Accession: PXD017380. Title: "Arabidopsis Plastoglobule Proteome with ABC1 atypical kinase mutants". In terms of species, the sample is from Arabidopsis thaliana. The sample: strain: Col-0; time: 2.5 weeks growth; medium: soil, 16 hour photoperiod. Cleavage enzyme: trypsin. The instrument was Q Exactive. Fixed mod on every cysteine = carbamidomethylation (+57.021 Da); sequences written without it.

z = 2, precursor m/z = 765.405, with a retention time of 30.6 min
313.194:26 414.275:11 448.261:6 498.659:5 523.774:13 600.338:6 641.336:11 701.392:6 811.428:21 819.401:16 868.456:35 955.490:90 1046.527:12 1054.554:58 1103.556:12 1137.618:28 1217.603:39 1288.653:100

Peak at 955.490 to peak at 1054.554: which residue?
A residue mass of 99.068, that of valine (V), matches the observed gap of 99.064.

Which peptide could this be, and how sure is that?
1. LQAYVSGPNGEGPLK 99%

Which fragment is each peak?
414.275 y(4) | 600.338 y(6) | 811.428 y(8) | 868.456 y(9) | 955.490 y(10) | 1054.554 y(11) | 1217.603 y(12) | 1288.653 y(13)

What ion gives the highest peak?
The ion y(13) accounts for m/z 1288.653: the last 13 residues (AYVSGPNGEGPLK), charge 1+.